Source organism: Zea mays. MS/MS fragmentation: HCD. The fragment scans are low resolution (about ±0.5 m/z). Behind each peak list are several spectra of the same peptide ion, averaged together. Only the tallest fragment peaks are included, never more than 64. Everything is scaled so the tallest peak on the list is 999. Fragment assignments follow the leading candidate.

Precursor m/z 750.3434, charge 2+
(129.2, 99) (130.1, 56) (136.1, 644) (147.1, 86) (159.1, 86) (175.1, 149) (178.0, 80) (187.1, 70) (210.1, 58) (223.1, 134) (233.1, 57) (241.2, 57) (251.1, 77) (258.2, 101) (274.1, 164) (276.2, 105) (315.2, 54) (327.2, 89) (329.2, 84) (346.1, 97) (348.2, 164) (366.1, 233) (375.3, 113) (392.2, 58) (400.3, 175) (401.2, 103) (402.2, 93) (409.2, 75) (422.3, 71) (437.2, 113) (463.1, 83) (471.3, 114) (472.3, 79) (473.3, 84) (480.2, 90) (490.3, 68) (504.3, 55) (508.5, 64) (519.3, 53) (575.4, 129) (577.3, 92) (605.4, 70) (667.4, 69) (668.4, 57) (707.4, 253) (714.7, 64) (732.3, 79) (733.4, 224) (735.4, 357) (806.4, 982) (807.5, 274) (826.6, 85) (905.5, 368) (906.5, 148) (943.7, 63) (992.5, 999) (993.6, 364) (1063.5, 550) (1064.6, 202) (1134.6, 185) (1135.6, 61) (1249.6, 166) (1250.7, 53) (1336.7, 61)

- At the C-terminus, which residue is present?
  Arginine [R].

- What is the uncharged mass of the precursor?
  1498.672 Da, found by subtracting 1.00728 from the m/z and multiplying the difference by 2.

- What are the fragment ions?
  175.1 → y1
276.2 → y2
375.3 → y3
504.3 → y4
575.4 → y5
735.4 → y6
806.4 → y7
905.5 → y8
992.5 → y9
1063.5 → y10
1134.6 → y11
1249.6 → y12
1336.7 → y13
251.1 → b2
366.1 → b3
437.2 → b4
258.2 → y2-H2O
233.1 → b2-H2O
348.2 → b3-H2O
490.3 → b5-H2O
577.3 → b6-H2O
223.1 → a2
409.2 → a4
480.2 → a5
807.5 → y7 13C
906.5 → y8 13C
993.6 → y9 13C
1064.6 → y10 13C
1135.6 → y11 13C
1250.7 → y12 13C

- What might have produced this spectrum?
  YSDAASVAC[Carbamidomethyl]AEVTR
Est. probability: 0.99

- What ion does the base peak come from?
  m/z 992.5: y9, the last 9 residues (SVACAEVTR), charge 1+.

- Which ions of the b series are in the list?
  b2, b3 and b4.

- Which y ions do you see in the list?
  y1, y2, y3, y4, y5, y6, y7, y8, y9, y10, y11, y12 and y13.